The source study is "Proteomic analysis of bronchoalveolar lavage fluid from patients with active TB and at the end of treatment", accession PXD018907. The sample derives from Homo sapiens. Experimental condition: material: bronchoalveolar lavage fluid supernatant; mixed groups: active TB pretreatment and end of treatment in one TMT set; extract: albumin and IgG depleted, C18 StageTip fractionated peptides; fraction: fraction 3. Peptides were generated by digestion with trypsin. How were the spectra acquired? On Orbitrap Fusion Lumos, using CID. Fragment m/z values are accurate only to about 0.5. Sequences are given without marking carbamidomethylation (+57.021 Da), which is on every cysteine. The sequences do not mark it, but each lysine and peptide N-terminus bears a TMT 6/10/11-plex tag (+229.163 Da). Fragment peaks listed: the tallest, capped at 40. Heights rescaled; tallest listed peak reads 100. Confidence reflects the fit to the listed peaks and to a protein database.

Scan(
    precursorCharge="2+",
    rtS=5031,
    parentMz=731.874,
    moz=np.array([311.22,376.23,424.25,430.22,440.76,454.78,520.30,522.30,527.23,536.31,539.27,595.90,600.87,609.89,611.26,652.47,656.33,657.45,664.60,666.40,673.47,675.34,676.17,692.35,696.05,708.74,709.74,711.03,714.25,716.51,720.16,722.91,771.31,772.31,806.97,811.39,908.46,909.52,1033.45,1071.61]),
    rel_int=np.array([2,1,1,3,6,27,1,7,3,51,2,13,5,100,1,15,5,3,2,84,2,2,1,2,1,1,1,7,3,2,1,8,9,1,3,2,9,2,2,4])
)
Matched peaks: y5 692.35, b2 +AE 430.22, b3 +P 527.23, b4 +E 656.33, b5 +D 771.31, b6 +H 908.46, b6^2+ 454.78, b7 +Y 1071.61, b7^2+ 536.31, b8^2+ +F 609.89, b9^2+ +L 666.40, parent-18^2+ 722.91, b5 13C 772.31, b6 13C 909.52
Candidate: AEPEDHYFLL (prob. 0.99)
Formula: C66[13C]4H100N13[15N]O20
Matched intensity: 77%
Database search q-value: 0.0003
Organism: Homo sapiens
Order not fixed by the main ion series: A1-E2